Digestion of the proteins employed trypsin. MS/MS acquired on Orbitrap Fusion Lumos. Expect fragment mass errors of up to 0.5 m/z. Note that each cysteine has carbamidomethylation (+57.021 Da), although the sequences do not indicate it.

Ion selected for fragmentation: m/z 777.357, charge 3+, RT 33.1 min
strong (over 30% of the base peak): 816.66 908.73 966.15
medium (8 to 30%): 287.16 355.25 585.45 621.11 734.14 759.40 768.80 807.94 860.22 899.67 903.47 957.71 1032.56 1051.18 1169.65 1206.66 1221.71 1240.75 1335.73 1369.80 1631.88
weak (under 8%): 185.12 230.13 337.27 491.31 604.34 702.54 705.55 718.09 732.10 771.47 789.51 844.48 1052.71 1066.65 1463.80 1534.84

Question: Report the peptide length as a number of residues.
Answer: Number of residues: 21.

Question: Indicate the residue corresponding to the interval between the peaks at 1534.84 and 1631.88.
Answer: The difference is 97.04, which corresponds to proline (P), residue mass 97.05.

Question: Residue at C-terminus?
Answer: K, lysine.

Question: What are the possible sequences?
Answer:
* DNGIDPSPAQETMERLENEGK (confidence 99%)

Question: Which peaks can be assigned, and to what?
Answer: 1206.66 -> y10, 1335.73 -> y11, 1463.80 -> y12, 1534.84 -> y13, 1631.88 -> y14, 816.66 -> y14²⁺, 860.22 -> y15²⁺, 908.73 -> y16²⁺, 966.15 -> y17²⁺, 1051.18 -> y19²⁺, 230.13 -> b2, 287.16 -> b3, 899.67 -> y16-H2O²⁺, 771.47 -> precursor-H2O³⁺

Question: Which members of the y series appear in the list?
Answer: y10, y11, y12, y13, y14, y15, y16, y17 and y19.

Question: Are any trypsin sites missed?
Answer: Yes, 1: after R15.